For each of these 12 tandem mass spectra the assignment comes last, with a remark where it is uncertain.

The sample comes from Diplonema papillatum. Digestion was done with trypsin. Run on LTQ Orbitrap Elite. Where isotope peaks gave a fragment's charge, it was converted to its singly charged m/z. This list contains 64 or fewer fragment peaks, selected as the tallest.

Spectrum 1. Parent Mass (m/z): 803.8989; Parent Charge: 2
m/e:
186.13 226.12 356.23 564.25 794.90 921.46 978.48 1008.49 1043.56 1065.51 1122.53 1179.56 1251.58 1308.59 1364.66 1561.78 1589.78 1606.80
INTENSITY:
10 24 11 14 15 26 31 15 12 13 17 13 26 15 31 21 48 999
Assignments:
564.25	y4
921.46	y7
1008.49	y8
1122.53	y9
1251.58	y10
1364.66	y11
356.23	b3
1043.56	b9
226.12	b2-NH3
794.90	p-H2O 2+
1606.80	p
Putative peptide: GK[Carbamidomethyl]LENSPFIEQC[Carbamidomethyl]K (confidence 20%); alternatively [Carbamidomethyl]-GKLENSPFIEQC[Carbamidomethyl]K (confidence 20%); alternatively anything else (confidence 60%)
Measured neutral mass: 1605.783 Da

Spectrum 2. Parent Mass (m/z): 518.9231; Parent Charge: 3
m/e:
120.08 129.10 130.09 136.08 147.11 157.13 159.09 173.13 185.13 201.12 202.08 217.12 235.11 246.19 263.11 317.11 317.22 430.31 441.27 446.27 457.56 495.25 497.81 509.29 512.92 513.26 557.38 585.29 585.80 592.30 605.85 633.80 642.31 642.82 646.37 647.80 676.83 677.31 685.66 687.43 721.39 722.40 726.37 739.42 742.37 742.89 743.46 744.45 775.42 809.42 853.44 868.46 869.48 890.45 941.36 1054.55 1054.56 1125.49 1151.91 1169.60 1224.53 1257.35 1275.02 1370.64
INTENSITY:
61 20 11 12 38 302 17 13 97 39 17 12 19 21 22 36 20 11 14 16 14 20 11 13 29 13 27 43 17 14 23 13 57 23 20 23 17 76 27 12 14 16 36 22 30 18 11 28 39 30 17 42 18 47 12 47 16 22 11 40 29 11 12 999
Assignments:
147.11	y1
246.19	y2
317.22	y3
430.31	y4
739.42	y6
868.46	y7
1054.55	y8
585.29	y9 2+
642.31	y10 2+
1370.64	y11
742.37	y12 2+
495.25	y12 3+
185.13	b2
129.10	y1-H2O
130.09	y1-NH3
721.39	y6-H2O
722.40	y6-NH3
633.80	y10-NH3 2+
676.83	y11-H2O 2+
677.31	y11-NH3 2+
157.13	a2
512.92	p-H2O 3+
173.13	internal IS-CO
201.12	internal IS
202.08	internal SN
317.11	internal SND
159.09	immonium W
Putative peptide: AISNDWEDH[Carbamidomethyl]LAVK (confidence 55%); alternatively AISNDWED[Carbamidomethyl]HLAVK (confidence 20%); alternatively anything else (confidence 25%)
Measured neutral mass: 1553.747 Da

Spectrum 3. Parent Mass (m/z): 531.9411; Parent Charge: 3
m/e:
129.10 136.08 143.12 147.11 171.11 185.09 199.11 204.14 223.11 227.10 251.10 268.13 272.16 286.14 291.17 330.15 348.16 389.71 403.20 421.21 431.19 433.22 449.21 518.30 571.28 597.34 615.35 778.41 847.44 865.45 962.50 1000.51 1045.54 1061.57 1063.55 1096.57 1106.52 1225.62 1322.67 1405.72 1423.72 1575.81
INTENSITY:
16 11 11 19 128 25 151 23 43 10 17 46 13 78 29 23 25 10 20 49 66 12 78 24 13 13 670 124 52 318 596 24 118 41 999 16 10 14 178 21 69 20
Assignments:
571.28	y5
286.14	y5 2+
1096.57	y10
1225.62	y11
1322.67	y12
1423.72	y13
171.11	b2
272.16	b3
1405.72	y13-H2O
143.12	a2
Putative peptide: VATPEQAQVVHAGMR (confidence 55%); alternatively anything else (confidence 45%)
Measured neutral mass: 1592.801 Da

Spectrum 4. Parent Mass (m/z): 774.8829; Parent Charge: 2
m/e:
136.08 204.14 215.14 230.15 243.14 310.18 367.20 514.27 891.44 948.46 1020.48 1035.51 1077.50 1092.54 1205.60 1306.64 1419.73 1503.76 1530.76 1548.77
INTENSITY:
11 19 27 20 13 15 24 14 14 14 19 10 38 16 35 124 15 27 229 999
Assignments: none made
Putative peptide: none found
Measured neutral mass: 1547.751 Da

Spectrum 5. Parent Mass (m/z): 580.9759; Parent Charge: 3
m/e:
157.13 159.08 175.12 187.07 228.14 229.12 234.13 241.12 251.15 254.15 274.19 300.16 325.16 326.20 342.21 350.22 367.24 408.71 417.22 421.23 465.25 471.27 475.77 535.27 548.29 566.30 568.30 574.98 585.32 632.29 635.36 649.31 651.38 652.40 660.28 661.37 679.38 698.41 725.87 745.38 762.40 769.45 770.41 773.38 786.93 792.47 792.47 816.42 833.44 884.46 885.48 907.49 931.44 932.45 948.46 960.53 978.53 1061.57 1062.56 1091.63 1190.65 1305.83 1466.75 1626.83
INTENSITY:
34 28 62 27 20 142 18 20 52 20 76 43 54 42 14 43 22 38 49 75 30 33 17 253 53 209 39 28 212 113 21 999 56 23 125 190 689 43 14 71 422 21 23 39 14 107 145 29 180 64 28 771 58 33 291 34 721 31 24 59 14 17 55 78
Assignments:
175.12	y1
274.19	y2
421.23	y3
535.27	y4
649.31	y5
325.16	y5 2+
762.40	y6
833.44	y7
417.22	y7 2+
948.46	y8
1626.83	y14
251.15	b2
350.22	b3
465.25	b4
566.30	b5
679.38	b6
792.47	b7
907.49	b8
978.53	b9
471.27	y4-CH4SO
585.32	y5-CH4SO
632.29	y5-NH3
745.38	y6-NH3
408.71	y7-NH3 2+
884.46	y8-CH4SO
931.44	y8-NH3
548.29	b5-H2O
661.37	b6-H2O
651.38	a6
574.98	p-NH3 3+
159.08	internal DA-CO
187.07	internal DA
228.14	internal LN
229.12	internal LD
300.16	internal LDA
342.21	internal LLD
Putative peptide: LHVDTLLDALNNM[Oxidation]VR via the M+1 peak (confidence 99%)
Formula: C74H126N22O24S; Source protein: Elongation factor 1 alpha-like protein (C1K9U9); Measured neutral mass: 1739.906 Da (M+1 peak)

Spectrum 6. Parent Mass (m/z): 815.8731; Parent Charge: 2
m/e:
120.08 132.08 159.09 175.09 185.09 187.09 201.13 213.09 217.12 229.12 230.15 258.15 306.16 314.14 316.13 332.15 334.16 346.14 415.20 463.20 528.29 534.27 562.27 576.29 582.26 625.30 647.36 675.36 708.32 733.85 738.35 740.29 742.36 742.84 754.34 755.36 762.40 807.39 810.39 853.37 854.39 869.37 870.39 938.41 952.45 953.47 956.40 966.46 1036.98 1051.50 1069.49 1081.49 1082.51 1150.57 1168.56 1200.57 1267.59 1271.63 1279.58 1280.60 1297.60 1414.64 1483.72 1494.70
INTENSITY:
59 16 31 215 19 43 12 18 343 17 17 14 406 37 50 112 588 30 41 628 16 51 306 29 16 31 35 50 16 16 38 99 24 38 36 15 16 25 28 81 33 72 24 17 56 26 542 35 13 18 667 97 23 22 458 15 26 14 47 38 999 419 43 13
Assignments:
217.12	y2
332.15	y3
625.30	y6
754.34	y7
869.37	y8
956.40	y9
1069.49	y10
1168.56	y11
1297.60	y12
334.16	b2
463.20	b3
562.27	b4
675.36	b5
1414.64	b12
314.14	y3-H2O
1279.58	y12-H2O
306.16	a2
534.27	a4
647.36	a5
185.09	internal DP-CO
201.13	internal IS
213.09	internal DP
229.12	internal EV
316.13	internal WE
415.20	internal WEV
528.29	internal WEVI
120.08	immonium F
159.09	immonium W
Putative peptide: FWEVISDEHGVDPT (confidence 99%)
Formula: C74H103N17O25; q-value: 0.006; Source protein: Tubulin beta chain (Btub, D9YM19); Measured neutral mass: 1629.732 Da; Termini: one end was not made by the enzyme

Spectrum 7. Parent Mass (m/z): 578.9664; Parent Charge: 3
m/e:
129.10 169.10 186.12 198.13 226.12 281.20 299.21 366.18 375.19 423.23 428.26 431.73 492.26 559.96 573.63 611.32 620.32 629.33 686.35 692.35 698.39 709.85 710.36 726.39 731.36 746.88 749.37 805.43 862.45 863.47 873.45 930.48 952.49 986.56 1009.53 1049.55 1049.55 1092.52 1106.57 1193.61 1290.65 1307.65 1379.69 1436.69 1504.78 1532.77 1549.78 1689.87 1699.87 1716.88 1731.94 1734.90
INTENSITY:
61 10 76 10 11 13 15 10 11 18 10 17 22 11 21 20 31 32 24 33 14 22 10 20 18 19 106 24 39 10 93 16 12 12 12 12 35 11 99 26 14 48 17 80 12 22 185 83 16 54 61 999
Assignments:
492.26	y3
620.32	y4
749.37	y5
375.19	y5 2+
862.45	y6
431.73	y6 2+
1009.53	y7
1106.57	y8
1193.61	y9
1307.65	y10
1436.69	y11
1549.78	y12
559.96	y13 3+
186.12	b2
299.21	b3
428.26	b4
629.33	b6
726.39	b7
873.45	b8
129.10	y1-H2O
731.36	y5-H2O
366.18	y5-H2O 2+
709.85	y11-H2O 2+
169.10	b2-NH3
281.20	b3-H2O
611.32	b6-H2O
698.39	a7
1734.90	p
Putative peptide: GKLENSPFIEQC[Carbamidomethyl]K[Carbamidomethyl]K (confidence 75%); alternatively anything else (confidence 25%)
Measured neutral mass: 1733.877 Da

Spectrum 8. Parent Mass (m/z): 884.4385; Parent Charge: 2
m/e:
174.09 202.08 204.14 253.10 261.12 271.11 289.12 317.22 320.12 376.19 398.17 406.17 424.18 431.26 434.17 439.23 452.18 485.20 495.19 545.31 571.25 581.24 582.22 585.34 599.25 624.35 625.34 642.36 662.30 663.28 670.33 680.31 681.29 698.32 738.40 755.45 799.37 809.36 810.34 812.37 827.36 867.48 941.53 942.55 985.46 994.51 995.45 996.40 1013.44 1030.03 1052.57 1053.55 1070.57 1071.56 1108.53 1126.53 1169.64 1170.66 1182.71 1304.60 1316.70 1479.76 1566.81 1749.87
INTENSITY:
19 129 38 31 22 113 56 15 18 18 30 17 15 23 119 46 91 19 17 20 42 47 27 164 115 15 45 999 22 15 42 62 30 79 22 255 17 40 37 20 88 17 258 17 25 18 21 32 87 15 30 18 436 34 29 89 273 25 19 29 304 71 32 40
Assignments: none made
Putative peptide: no reliable match
Measured neutral mass: 1766.862 Da

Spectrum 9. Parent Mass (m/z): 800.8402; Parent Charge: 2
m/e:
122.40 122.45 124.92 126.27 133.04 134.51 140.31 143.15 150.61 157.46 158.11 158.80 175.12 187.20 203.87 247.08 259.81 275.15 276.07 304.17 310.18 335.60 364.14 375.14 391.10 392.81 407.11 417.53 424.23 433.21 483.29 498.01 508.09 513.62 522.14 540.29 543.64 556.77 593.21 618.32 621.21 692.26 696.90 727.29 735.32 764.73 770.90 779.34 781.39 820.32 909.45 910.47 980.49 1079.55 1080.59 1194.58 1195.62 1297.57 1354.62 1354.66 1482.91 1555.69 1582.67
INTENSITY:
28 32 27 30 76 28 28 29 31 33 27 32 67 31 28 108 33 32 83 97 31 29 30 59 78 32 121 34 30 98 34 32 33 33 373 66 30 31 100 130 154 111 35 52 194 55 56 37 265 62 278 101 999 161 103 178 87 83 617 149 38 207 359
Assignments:
175.12	y1
304.17	y2
433.21	y3
618.32	y4
781.39	y5
909.45	y6
980.49	y7
1079.55	y8
540.29	y8 2+
1194.58	y9
1354.62	y10
735.32	y11 2+
247.08	b2
407.11	b3
522.14	b4
621.21	b5
692.26	b6
593.21	a5
276.07	internal DC[Carbamidomethyl]
375.14	internal C[Carbamidomethyl]DV
391.10	internal DC[Carbamidomethyl]D
133.04	immonium C(cam)
Putative peptide: MDC[Carbamidomethyl]DVAQYK[Carbamidomethyl]EER (confidence 70%); alternatively anything else (confidence 30%)
Measured neutral mass: 1599.666 Da

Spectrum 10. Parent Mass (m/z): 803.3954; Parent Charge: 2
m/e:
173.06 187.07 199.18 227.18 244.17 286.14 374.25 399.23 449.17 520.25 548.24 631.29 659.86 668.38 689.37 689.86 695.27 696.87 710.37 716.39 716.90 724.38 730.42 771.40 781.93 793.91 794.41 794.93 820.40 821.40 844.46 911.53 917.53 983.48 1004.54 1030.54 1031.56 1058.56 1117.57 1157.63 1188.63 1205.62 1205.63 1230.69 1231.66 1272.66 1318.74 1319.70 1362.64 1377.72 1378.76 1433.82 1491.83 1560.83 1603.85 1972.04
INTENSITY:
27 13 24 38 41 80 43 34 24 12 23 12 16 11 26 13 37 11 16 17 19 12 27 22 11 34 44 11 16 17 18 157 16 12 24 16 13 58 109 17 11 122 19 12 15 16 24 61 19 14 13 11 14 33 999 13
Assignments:
244.17	y2
911.53	y9
1058.56	y10
1157.63	y11
1272.66	y12
710.37	y13 2+
187.07	b2
449.17	b4
548.24	b5
695.27	b6
1362.64	b13
399.23	y8-NH3 2+
520.25	a5
771.40	p-CH4SO 2+
794.41	p-H2O 2+
Putative peptide: GEFN[Deamidated]VM[Oxidation]PGTGLEIPK (confidence 85%); alternatively anything else (confidence 15%)
Formula: C71H112N16O24S; Source protein: phosphoenolpyruvate carboxykinase (ATP) (A0A0B6VM31); Measured neutral mass: 1604.776 Da

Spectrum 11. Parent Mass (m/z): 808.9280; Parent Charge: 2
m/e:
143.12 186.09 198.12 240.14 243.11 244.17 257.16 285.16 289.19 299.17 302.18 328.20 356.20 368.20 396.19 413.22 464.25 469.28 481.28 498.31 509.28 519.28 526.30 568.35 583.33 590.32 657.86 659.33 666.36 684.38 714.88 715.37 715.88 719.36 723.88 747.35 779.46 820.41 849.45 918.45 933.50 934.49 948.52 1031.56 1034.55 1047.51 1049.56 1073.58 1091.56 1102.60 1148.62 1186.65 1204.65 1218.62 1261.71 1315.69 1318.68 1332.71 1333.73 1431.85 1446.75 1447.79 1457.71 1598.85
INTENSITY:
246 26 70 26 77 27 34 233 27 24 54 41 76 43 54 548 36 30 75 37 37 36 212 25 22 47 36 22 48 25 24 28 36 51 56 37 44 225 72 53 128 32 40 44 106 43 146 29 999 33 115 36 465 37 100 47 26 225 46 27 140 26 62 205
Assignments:
289.19	y3
519.28	y5
590.32	y6
719.36	y7
820.41	y8
933.50	y9
1034.55	y10
1091.56	y11
1204.65	y12
1332.71	y13
1446.75	y14
723.88	y14 2+
285.16	b2
413.22	b3
526.30	b4
583.33	b5
684.38	b6
1315.69	y13-NH3
657.86	y13-H2O 2+
714.88	y14-H2O 2+
715.37	y14-NH3 2+
396.19	b3-NH3
509.28	b4-NH3
666.36	b6-H2O
143.12	a1
257.16	a2
498.31	a4
243.11	internal NQ
299.17	internal QIG
356.20	internal NQI
Putative peptide: [Carbamidomethyl]-INQIGTITEATEAAK (confidence 75%); alternatively anything else (confidence 25%)
Measured neutral mass: 1615.841 Da

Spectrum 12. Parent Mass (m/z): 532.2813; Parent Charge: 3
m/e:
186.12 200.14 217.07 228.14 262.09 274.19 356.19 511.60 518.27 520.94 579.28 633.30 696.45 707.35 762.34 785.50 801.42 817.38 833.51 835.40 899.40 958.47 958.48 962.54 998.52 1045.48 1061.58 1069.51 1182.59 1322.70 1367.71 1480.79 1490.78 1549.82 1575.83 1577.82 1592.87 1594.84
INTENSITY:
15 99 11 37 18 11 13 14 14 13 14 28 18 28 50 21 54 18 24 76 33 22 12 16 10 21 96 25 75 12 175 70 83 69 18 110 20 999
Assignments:
518.27	y4
633.30	y5
762.34	y6
899.40	y7
1069.51	y9
1182.59	y10
1367.71	y11
1480.79	y12
228.14	b2
696.45	b6
833.51	b7
962.54	b8
200.14	a2
1594.84	p
Putative peptide: NLK[Carbamidomethyl]LGIHEDTQNR (confidence 90%)
Formula: C66H111N23O23; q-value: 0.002; Source protein: Heat shock protein 90 (HSP-90, Q8I8Z4); Measured neutral mass: 1593.822 Da